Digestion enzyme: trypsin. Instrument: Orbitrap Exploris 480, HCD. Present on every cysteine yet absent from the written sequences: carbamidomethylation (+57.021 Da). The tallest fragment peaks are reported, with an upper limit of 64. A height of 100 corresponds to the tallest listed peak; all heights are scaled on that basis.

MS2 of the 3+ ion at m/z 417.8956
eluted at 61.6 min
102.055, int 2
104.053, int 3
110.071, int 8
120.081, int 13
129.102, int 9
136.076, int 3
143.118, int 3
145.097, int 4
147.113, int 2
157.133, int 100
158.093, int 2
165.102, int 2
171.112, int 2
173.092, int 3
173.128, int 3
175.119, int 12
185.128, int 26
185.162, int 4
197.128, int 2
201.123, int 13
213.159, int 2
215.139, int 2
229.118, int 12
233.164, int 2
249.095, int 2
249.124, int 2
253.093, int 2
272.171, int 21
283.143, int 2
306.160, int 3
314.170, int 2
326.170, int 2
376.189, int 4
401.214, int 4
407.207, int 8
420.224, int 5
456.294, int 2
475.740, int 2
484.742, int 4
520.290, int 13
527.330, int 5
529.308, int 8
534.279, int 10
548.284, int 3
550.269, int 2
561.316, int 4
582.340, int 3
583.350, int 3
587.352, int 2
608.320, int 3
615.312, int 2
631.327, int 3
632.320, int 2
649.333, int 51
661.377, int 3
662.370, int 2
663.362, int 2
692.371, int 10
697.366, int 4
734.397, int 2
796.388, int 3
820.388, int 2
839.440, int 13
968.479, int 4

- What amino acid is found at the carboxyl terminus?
  The residue is arginine (R).

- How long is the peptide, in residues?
  Length: 10 residues.

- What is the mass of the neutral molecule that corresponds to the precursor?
  That works out to 1250.665 Da: (m/z − 1.00728) × 3.

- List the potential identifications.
  AIVEFYKEPR
How sure: secure, 99%

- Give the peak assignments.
  a2+ = 157.133, b2+ = 185.128, y2+ = 272.171, int(VE-CO) = 201.123, F immonium = 120.081, y6+ = 839.440, y1+ = 175.119, int(VE) = 229.118, y8++ = 534.279, y5+ = 692.371, y4+ = 529.308, y6++ = 420.224, y7++ = 484.742, y7+ = 968.479, int(VEF) = 376.189, y3+ = 401.214, Y immonium = 136.076, y7-H2O++ = 475.740, E immonium = 102.055, int(IV) = 213.159, y1-NH3+ = 158.093

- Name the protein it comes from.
  DNA ligase (ligA, Q1ME47, Rhizobium johnstonii), residues 609 to 618; the same sequence is also encoded elsewhere (other genes: 1).

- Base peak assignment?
  What appears at m/z 157.133 is a2+, namely the first 2 residues (AI), charge 1+, minus CO.

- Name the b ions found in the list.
  b2.

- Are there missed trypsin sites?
  Total missed: 1 (after K7).